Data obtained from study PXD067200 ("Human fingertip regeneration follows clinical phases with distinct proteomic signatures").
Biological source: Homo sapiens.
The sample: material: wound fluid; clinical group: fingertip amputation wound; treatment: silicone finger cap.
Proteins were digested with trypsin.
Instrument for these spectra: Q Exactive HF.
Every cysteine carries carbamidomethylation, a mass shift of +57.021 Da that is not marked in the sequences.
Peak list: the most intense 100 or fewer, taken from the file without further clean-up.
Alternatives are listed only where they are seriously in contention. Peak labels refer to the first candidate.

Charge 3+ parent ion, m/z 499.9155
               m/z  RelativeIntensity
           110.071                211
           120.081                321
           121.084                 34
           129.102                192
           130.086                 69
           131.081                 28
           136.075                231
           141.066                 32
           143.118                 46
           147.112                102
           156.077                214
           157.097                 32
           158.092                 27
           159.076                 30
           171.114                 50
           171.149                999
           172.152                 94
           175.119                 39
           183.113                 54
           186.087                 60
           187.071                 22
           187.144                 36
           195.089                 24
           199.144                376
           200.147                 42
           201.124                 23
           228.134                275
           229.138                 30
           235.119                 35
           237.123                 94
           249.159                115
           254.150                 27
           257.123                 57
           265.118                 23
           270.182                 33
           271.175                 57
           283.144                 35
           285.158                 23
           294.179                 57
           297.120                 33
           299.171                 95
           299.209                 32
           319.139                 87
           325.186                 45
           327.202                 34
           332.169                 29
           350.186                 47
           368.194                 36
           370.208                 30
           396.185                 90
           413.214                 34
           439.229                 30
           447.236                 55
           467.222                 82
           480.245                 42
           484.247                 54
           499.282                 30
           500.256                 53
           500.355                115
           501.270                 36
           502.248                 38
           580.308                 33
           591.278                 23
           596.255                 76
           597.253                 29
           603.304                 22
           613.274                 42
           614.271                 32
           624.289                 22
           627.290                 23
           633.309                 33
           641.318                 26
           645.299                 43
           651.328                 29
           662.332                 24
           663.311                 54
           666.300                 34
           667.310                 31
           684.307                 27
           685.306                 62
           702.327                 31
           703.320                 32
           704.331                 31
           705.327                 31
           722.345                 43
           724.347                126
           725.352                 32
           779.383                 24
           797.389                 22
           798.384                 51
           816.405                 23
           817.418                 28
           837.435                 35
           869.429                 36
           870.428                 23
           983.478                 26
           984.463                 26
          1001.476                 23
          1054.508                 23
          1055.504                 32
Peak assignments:
y1 +K 147.112
y2 +F 294.179
y4 +GE 480.245
y6 +NQ 722.345
b3 +[Acetyl]-LGH 350.186
b4 +P 447.236
b6 +DT 663.311
y1-H2O 129.102
y1-NH3 130.086
y5-NH3 591.278
y7-H2O 817.418
b3-H2O 332.169
b6-H2O 645.299
b9-NH3 1001.476
immonium H 110.071
immonium F 120.081
immonium F isotope 121.084
Candidate sequences:
1. [Acetyl]-LGHPDTLNQGEFK | 60%
2. something unlisted | 40%